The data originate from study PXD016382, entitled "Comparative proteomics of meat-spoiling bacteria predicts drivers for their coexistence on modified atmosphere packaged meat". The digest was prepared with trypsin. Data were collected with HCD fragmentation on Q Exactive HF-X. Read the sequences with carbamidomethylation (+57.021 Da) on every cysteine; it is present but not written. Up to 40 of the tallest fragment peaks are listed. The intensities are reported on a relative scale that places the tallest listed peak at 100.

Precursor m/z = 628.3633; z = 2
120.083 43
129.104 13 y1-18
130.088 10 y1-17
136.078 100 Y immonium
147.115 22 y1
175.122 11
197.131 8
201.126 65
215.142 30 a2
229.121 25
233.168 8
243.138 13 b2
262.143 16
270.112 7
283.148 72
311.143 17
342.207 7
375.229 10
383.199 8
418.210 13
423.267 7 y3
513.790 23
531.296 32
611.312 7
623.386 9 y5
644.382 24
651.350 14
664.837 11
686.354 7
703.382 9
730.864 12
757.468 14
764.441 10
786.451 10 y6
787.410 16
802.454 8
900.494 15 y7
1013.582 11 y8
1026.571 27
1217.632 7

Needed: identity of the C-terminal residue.
That is lysine (K).

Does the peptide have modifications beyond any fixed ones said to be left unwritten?
No, none to report.

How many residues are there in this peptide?
A total of 10 residues.

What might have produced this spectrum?
1. ELLNYSLYIK: 90%
Likely also present: IDILVATDVAAR, 2+, precursor 628.87. Ions: y1 175.122, b2 229.121, b3 342.207, y5 531.296, y7 703.382, y8 802.454